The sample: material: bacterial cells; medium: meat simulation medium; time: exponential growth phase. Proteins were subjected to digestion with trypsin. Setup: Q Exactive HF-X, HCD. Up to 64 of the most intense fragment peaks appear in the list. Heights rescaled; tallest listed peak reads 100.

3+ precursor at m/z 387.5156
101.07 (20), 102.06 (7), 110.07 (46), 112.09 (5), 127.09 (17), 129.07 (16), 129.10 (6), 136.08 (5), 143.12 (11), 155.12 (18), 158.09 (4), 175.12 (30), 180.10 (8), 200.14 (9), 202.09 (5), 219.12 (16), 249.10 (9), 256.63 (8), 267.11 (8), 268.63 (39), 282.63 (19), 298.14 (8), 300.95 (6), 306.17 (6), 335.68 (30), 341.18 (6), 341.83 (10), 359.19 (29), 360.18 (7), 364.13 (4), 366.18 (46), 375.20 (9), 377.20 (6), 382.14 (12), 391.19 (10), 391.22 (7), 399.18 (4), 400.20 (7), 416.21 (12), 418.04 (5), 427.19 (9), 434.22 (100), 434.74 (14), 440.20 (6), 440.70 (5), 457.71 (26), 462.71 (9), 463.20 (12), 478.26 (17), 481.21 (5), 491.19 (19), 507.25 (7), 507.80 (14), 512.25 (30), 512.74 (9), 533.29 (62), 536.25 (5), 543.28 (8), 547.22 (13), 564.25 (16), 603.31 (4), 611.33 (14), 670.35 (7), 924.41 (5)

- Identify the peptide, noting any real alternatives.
  M(+15.99)VDEHVGW(+15.99)R (probable, 90%)

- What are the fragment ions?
  imm. E	102.06
imm. H	110.07
imm. R-NH3	112.09
y1-NH3	158.09
y1	175.12
a2	219.12
b3-CH4SO	298.14
y5++	335.68
y2-H2O	359.19
DEH-H2O internal	364.13
prec-CH4SO+++	366.18
y2	377.20
DEH internal	382.14
y6-H2O++	391.19
y6++	400.20
y3-H2O	416.21
b4-CH4SO	427.19
y3	434.22
y7++	457.71
VDEH internal	481.21
y8++	507.25
y4	533.29
b5-CH4SO	564.25
y5	670.35